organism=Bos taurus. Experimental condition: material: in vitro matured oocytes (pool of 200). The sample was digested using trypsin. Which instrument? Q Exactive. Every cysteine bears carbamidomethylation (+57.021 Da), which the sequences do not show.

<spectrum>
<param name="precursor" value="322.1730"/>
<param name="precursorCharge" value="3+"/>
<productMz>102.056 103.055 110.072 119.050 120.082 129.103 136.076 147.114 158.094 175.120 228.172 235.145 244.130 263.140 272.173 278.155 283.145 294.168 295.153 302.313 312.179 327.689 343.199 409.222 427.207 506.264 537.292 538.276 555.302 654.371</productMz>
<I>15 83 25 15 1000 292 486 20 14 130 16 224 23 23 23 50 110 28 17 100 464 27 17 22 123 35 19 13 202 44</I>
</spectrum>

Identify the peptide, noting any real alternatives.
FYVKDHR
Estimated confidence: high, 99%

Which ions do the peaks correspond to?
m/z 175.12: y1 +R
m/z 312.18: y2 +H
m/z 427.21: y3 +D
m/z 555.30: y4 +K
m/z 278.16: y4²⁺
m/z 654.37: y5 +V
m/z 327.69: y5²⁺
m/z 409.22: y6²⁺ +Y
m/z 158.09: y1-NH3
m/z 294.17: y2-H2O
m/z 295.15: y2-NH3
m/z 537.29: y4-H2O
m/z 538.28: y4-NH3
m/z 283.15: a2
m/z 228.17: internal VK
m/z 235.15: internal YV-CO
m/z 244.13: internal KD
m/z 263.14: internal YV
m/z 343.20: internal VKD
m/z 506.26: internal YVKD
m/z 110.07: immonium H
m/z 120.08: immonium F
m/z 136.08: immonium Y